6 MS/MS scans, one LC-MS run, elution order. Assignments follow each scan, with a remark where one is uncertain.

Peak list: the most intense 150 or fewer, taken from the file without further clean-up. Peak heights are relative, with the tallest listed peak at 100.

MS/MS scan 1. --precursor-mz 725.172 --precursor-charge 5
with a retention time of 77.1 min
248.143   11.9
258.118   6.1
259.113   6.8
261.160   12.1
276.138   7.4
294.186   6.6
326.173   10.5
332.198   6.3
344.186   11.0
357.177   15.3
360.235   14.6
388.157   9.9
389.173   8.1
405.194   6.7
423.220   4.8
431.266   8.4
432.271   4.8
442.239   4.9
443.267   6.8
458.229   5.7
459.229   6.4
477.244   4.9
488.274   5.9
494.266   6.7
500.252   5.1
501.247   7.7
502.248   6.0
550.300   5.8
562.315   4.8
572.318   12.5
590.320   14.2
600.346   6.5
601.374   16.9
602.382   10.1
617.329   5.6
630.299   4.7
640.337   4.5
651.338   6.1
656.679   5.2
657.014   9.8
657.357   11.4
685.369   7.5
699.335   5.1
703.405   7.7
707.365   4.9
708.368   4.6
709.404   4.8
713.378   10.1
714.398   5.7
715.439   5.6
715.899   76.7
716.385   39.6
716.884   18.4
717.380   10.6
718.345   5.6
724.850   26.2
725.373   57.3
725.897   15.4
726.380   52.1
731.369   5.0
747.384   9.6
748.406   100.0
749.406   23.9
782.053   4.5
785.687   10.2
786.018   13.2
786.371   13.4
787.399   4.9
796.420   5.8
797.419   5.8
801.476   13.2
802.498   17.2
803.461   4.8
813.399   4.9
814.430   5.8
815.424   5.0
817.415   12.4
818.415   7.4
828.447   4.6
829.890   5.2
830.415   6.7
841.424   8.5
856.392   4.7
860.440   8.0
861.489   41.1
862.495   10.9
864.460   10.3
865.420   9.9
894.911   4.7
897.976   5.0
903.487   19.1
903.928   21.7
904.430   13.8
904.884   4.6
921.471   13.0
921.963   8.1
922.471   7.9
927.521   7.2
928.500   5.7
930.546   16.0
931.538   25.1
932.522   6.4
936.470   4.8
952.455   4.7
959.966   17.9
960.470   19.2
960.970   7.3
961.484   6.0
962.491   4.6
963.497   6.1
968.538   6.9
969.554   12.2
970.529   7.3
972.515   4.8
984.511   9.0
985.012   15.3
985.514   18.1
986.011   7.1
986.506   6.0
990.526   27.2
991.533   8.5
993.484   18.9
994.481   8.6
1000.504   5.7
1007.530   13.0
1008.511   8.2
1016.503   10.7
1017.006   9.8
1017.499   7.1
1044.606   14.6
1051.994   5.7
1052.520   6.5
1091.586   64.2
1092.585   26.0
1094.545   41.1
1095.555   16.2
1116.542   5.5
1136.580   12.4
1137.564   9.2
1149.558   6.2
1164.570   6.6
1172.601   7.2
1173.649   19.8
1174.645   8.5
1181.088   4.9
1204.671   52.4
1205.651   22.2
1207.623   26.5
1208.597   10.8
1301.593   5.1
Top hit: IDQLEGDHQLIQEALIFDNKHTNYTMEHIR (good)
Cleavages seen: 11 of 29
Order not fixed by the main ion series: I1-Q3, L4-E5, G6-L10, E13-A14, I16-F17, D18-N19, T22-R30
Fragment annotation: 960.470 y(15)^2+ 13C, 959.966 y(15)^2+, 357.177 b(3), 1016.503 y(16)^2+, 1017.006 y(16)^2+ 13C, 1008.511 y(25)^3+, 960.970 y(15)^2+ 13C2, 1017.499 y(16)^2+ 13C2, 1164.570 y(9), 1149.558 b(10), 1116.542 y(18)^2+, 829.890 y(13)^2+, 1301.593 y(10), 477.244 y(11)^3+, 787.399 y(19)^3+, 894.911 y(14)-17^2+

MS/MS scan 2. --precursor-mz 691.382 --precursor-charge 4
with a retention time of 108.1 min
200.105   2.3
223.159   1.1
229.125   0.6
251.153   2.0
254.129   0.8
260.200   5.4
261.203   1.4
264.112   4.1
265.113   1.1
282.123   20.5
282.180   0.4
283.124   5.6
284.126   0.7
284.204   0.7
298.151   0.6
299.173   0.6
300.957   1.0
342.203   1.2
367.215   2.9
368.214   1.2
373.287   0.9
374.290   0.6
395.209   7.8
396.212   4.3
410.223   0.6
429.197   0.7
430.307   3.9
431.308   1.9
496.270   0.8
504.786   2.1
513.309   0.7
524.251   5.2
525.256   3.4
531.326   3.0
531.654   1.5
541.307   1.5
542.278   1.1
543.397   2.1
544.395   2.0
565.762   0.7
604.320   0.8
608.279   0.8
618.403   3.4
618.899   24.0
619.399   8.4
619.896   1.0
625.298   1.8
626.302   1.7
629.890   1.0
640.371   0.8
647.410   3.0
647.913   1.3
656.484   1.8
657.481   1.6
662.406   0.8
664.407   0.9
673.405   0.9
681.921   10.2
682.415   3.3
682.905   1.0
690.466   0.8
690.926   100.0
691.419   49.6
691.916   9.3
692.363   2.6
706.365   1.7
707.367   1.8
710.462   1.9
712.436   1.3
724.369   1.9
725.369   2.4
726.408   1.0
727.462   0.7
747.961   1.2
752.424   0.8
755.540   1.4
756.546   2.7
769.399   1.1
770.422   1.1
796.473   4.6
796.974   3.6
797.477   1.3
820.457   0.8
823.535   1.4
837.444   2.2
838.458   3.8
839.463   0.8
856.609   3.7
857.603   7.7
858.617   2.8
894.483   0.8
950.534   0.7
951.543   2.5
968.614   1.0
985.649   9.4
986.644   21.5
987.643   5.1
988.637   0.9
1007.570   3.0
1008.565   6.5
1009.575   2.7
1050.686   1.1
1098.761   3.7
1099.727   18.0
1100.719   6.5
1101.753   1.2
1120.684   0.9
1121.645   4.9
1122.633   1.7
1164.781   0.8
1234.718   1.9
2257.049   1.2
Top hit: AQVEIVTDGEEPAEMIQVLGPKPALK (good)
Cleavages seen: 10 of 25
Order not fixed by the main ion series: A1-Q2, E4-I5, T7-E11, P12-A13, E14-I16, Q17-V18, G20-A24, L25-K26
Fragment annotation: 260.200 y(2), 796.473 y(15)^2+, 796.974 y(15)^2+ 13C, 531.326 y(15)^3+, 200.105 b(2), 710.462 y(7), 541.307 b(5), 823.535 y(8), 261.203 y(2) 13C, 797.477 y(15)^2+ 13C2, 712.436 y(13)^2+, 1050.686 y(10), 640.371 b(6), 513.309 a(5), 299.173 b(3)

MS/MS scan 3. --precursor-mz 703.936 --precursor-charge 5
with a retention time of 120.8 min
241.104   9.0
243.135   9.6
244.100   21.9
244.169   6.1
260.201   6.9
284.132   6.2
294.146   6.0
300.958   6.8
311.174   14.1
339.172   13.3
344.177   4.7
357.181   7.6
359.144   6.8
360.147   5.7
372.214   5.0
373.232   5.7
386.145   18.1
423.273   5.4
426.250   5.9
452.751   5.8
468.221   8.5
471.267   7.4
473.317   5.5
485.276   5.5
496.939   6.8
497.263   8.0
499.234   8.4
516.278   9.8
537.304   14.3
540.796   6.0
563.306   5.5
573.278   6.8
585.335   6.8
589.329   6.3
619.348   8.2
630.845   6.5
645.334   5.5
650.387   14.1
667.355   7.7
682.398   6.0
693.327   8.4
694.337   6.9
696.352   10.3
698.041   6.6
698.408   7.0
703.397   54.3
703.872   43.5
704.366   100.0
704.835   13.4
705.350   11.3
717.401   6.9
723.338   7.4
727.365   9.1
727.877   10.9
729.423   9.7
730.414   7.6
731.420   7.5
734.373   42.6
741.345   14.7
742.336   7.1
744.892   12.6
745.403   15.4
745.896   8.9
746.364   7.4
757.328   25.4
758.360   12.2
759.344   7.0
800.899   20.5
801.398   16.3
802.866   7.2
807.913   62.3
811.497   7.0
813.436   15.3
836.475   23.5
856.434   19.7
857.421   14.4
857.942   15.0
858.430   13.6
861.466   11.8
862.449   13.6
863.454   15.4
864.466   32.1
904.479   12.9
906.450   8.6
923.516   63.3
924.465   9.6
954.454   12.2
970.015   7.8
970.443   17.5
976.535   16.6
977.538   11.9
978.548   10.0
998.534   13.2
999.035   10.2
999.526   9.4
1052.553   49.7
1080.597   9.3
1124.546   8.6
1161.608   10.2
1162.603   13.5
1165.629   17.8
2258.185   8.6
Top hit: VDSDDQWGEYSC[Carbamidomethyl]VFLPEPMGTANIQLHGPPR (tentative)
Fragment annotation: 800.899 y(15)-17^2+, 801.398 y(15)-17^2+ 13C, 857.942 y(16)^2+, 744.892 y(14)^2+, 630.845 y(12)^2+, 426.250 y(4), 563.306 y(5)
Another precursor seems to contribute: ENLESWLNYLK [z=2] - 357.181 b(3), 537.304 y(4), 650.387 y(5), 1165.629 y(9)

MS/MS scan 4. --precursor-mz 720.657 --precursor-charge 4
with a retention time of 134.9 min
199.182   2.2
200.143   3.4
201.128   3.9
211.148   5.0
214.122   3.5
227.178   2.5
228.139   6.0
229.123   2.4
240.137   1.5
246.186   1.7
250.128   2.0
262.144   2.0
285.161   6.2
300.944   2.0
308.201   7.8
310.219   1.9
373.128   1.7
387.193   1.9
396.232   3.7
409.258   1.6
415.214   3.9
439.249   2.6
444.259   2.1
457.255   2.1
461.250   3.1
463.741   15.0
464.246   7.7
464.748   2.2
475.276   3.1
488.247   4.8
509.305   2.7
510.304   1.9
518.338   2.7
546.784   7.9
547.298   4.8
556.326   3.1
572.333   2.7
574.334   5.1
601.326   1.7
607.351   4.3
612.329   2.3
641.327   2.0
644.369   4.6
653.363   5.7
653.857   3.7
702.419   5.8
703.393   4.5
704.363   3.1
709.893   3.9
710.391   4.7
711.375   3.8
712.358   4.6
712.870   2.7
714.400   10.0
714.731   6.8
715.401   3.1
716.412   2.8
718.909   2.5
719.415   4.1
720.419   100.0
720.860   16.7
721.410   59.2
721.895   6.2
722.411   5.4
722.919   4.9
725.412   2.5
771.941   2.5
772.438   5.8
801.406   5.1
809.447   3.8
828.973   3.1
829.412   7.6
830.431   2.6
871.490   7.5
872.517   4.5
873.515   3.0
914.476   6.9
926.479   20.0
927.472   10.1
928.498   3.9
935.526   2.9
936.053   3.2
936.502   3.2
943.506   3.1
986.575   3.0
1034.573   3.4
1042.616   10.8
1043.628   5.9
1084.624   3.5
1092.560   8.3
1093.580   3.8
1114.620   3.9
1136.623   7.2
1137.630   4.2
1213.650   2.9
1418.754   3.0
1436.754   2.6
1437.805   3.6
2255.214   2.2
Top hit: EKEQHVALVTSTLPPLPLPPMLPEDK (good)
Cleavages seen: 10 of 25
Order not fixed by the main ion series: E1-E3, Q4-H5, V6-V9, T10-L13, P14-L16, P17-L18, P20-M21, P23-E24, D25-K26
Fragment annotation: 926.479 y(8), 463.741 y(8)^2+, 308.201 LPP internal, 464.246 y(8)^2+ 13C, 829.412 y(7), 1136.623 y(10), 653.363 b(12)-18^2+, 488.247 y(4), 710.391 b(13)-17^2+, 1137.630 y(10) 13C, 719.415 b(13)^2+ 13C, 1114.620 y(21)^2+, 709.893 b(13)-18^2+, 415.214 y(7)^2+, 1034.573 b(9), 1418.754 b(13)-18, 518.338 PPLPL internal, 718.909 b(13)^2+, 464.748 y(8)^2+ 13C2, 262.144 y(2), 387.193 b(3), 601.326 y(5), 240.137 b(2)-18

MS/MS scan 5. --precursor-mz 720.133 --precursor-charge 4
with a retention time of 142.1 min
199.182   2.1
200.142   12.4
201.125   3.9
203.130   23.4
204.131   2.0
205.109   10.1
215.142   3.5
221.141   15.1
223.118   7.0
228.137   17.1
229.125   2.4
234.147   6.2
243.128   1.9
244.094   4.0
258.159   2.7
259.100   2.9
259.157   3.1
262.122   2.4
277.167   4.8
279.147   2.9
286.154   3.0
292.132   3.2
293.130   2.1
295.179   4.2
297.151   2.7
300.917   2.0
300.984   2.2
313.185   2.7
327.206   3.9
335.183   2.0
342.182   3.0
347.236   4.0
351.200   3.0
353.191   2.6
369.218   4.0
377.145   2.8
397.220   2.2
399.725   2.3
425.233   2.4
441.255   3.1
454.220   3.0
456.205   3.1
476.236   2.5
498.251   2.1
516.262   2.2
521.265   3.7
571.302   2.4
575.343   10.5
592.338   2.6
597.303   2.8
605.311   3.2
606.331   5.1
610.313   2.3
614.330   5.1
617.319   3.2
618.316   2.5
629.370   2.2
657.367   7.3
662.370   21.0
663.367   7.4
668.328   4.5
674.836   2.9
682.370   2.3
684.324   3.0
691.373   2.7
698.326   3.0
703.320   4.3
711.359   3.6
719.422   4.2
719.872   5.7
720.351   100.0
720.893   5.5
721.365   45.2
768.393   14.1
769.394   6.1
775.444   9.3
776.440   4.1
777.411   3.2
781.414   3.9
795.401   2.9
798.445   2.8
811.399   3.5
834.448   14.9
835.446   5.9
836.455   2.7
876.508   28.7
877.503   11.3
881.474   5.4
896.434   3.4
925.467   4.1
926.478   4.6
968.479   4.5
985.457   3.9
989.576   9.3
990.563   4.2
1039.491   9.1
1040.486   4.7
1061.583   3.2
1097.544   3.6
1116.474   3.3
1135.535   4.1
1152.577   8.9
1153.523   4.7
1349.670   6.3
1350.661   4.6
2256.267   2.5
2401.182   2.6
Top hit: NLVSEAIAAGIFNDLGSGSNIDLC[Carbamidomethyl]VISK (good)
Cleavages seen: 10 of 27
Order not fixed by the main ion series: N1-L2, S4-A6, I7-A8, A9-L15, G16-S19, N20-I21, D22-L23, C24-V25, S27-K28
Fragment annotation: 228.137 b(2), 834.448 y(7), 200.142 a(2), 1349.670 y(13), 234.147 y(2), 835.446 y(7) 13C, 614.330 b(6), 606.331 y(5), 347.236 y(3), 781.414 b(8)-17, 327.206 b(3), 215.142 y(4)-17^2+, 1061.583 y(9), 798.445 b(8), 597.303 b(6)-17, 836.455 y(7) 13C2, 397.220 b(4)-17

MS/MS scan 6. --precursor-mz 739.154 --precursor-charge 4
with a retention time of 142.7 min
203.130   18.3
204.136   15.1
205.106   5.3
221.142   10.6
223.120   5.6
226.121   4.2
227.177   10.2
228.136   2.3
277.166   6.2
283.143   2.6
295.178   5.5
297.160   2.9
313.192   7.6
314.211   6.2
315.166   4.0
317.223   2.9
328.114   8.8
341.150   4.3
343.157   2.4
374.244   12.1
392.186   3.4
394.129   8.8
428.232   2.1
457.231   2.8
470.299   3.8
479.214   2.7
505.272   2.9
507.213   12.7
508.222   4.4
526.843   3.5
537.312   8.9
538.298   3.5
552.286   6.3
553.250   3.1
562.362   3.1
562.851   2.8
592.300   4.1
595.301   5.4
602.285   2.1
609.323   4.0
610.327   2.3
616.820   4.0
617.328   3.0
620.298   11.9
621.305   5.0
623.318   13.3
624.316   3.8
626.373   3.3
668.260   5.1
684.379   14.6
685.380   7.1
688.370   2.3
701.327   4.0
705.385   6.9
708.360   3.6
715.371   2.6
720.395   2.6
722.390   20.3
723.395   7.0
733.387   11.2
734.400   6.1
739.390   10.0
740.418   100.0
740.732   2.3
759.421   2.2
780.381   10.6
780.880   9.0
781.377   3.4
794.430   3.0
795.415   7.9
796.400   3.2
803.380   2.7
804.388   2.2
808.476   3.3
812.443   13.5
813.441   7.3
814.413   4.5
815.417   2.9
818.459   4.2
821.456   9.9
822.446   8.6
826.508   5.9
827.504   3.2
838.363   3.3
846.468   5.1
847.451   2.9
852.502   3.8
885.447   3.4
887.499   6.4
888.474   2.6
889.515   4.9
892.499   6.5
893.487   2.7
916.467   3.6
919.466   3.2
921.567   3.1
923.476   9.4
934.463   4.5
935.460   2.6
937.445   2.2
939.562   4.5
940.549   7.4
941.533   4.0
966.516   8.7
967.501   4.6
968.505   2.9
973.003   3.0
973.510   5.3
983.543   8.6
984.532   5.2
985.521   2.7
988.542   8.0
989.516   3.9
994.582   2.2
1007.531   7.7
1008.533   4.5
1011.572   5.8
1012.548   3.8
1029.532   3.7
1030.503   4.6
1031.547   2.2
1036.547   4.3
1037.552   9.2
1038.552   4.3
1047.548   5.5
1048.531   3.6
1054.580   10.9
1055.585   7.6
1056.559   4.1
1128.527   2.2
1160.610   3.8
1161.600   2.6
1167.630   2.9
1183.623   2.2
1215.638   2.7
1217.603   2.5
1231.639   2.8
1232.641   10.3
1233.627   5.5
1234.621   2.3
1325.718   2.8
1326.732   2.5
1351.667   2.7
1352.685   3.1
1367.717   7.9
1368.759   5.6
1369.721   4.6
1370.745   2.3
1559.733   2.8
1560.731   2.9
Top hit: TVLLSLQALLAAAEPDDPQDAVVANQYK (good)
Cleavages seen: 10 of 27
Order not fixed by the main ion series: T1-L3, L4-A8, L9-E14, P15-D17, P18-Q19, N25-K28
Fragment annotation: 722.390 y(6), 623.318 y(5), 780.381 y(14)^2+, 1232.641 y(11), 821.456 y(7), 780.880 y(14)^2+ 13C, 1007.531 y(9), 723.395 y(6) 13C, 892.499 y(8), 552.286 y(4), 314.211 b(3), 826.508 b(8), 1008.533 y(9) 13C, 616.820 y(11)^2+, 989.516 y(9)-18, 624.316 y(5) 13C, 781.377 y(14)^2+ 13C2, 827.504 b(8) 13C, 921.567 b(9)-18, 1560.731 y(14) 13C, 1559.733 y(14)

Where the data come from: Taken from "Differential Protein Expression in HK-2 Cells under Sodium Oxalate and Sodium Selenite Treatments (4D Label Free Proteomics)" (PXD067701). The sample is from Homo sapiens. Sample details: strain: HK-2; material: cells. Proteins were cut into peptides with trypsin. The instrument was Q Exactive, and the fragmentation method was HCD.